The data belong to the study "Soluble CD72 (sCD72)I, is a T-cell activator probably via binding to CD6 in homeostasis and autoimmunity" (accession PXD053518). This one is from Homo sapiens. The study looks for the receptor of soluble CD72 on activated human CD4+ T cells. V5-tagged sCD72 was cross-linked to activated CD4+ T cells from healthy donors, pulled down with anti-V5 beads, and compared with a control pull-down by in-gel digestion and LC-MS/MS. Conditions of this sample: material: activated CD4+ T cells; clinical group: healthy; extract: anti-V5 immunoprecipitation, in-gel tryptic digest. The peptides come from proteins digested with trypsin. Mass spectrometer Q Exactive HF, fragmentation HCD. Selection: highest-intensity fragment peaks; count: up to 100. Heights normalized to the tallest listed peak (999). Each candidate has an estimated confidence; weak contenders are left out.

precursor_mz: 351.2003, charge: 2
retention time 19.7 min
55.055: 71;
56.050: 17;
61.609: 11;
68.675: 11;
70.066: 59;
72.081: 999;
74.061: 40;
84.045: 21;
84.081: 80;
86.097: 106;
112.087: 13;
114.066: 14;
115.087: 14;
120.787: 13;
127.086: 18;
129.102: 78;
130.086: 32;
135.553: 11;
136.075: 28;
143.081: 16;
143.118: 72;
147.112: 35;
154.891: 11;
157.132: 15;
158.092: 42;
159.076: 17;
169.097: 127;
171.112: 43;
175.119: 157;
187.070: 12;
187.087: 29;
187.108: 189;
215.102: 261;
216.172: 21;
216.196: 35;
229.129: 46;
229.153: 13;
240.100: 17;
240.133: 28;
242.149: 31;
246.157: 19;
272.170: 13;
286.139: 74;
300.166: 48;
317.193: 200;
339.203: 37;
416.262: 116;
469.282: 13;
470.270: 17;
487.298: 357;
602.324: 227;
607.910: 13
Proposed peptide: VDAVAAR (prob. 0.99)
Molecular formula: C29H52N10O10
Theoretical neutral mass: 700.3868 Da
Mass error: -1.1 ppm
From protein: Charged multivesicular body protein 1b (CHMP1B, Q7LBR1)
Species: Homo sapiens
Observed mass: 700.386 Da
Order not shown by the fragments: none
What each peak is:
imm V 72.08
imm R-NH3 112.09
internal AA-CO 115.09
internal AA 143.08
internal AV-CO 143.12
y1-NH3 158.09
internal DA-CO 159.08
internal AV 171.11
y1 175.12
internal DA 187.07
a2 187.11
b2 215.10
y2-NH3 229.13
internal AVA 242.15
y2 246.16
b3 286.14
y3-NH3 300.17
y3 317.19
y4 416.26
y5-NH3 470.27
y5 487.30
y6 602.32